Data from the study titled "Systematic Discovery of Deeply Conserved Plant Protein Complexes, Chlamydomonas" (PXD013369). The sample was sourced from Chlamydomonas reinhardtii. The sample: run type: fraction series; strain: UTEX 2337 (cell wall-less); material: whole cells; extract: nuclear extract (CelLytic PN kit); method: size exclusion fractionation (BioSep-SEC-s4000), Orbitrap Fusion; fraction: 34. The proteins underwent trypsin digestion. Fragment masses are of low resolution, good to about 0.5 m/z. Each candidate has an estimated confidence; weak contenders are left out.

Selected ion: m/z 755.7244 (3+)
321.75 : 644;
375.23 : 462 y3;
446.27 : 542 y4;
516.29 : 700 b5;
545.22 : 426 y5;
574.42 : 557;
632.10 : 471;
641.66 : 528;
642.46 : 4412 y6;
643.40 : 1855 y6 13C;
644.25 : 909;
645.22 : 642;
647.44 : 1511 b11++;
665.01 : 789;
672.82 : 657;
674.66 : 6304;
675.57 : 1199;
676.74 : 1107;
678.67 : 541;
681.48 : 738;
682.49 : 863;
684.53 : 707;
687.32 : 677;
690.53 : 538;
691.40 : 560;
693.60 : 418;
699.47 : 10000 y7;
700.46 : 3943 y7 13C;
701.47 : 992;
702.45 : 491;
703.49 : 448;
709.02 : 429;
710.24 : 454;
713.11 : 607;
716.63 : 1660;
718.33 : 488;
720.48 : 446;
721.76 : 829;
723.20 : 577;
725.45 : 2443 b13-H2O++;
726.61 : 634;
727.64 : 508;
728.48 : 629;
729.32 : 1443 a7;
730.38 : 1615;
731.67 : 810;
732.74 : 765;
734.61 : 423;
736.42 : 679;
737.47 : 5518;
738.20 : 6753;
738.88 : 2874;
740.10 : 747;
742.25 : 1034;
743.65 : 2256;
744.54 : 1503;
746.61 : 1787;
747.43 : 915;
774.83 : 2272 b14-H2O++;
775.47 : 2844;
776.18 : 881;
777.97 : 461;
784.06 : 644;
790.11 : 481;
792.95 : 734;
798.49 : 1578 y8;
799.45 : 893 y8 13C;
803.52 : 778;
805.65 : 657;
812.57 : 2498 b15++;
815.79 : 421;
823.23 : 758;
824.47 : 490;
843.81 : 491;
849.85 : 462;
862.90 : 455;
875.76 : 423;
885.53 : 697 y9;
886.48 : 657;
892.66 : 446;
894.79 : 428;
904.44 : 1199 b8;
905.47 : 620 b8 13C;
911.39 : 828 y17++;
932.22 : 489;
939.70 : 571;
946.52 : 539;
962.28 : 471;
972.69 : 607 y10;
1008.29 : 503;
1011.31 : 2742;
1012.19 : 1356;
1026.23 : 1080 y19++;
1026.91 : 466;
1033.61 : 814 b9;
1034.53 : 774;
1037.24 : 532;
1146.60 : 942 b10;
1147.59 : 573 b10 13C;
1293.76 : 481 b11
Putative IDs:
1. DVTEAQLFELFSSVGPVASIR (confidence 99%)
Modifications: none | Calculated mass: 2264.1689 Da | Order not shown by the fragments: D1-V2, T3-E4, Q6-F8, S19-R21